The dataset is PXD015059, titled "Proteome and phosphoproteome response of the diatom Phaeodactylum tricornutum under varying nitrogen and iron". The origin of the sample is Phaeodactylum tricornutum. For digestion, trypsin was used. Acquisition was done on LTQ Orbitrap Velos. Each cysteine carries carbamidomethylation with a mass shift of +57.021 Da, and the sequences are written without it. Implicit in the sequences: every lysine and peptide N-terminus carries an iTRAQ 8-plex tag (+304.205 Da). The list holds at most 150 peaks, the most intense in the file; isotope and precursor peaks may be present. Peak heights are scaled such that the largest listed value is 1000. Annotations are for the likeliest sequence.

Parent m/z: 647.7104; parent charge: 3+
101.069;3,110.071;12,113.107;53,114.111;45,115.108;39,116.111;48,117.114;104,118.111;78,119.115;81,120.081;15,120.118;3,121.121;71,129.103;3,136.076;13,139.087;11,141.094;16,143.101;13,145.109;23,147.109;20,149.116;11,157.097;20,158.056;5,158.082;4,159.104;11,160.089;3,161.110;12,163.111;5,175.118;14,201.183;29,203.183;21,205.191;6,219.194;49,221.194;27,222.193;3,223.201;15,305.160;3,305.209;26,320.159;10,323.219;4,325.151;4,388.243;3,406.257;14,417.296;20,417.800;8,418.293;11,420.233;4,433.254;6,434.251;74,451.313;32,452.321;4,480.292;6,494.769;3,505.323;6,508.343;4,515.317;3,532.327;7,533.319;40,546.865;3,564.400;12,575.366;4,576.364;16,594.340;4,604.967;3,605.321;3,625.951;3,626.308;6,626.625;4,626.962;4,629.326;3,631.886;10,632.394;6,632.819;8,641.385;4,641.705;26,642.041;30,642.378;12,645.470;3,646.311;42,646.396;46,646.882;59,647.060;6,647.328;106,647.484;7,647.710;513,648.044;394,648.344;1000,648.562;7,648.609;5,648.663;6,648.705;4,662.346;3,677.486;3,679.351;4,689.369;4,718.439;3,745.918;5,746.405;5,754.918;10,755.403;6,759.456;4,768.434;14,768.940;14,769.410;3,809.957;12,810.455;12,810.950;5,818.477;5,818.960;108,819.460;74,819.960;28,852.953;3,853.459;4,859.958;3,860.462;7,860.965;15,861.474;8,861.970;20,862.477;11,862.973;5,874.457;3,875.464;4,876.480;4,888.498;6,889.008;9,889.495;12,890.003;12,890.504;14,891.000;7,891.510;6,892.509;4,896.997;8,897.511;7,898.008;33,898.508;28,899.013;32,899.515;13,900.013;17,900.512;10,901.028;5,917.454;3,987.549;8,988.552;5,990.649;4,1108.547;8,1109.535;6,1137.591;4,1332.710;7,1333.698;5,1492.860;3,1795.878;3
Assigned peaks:
113.107  reporter
114.111  reporter
115.108  reporter
116.111  reporter
117.114  reporter
118.111  reporter
119.115  reporter
120.118  reporter
121.121  reporter
305.209  whole tag
406.257  b1
417.296  y4^2
417.800  y4^2 iso1
451.313  y1
564.400  y2
631.886  y8^2
632.819  b9^2
641.705  precursor-H2O^3
642.041  precursor-H2O^3 iso1
642.378  precursor-H2O^3 iso2
647.710  precursor^3
648.044  precursor^3 iso1
677.486  y3
679.351  b4
689.369  b10^2
745.918  b11^2
768.434  y11^2
768.940  y11^2 iso1
1108.547  b8
Hits:
  TGSENSIDRLLK, 90%
Modified residues: only the fixed ones; Formula: C69[13C]14H145N23[15N]2O27; Matched intensity: 40%; Protein: Gamma-coat protein (PTTT1_LOCUS44945, A0A8J9T4H5); Residues: 378-389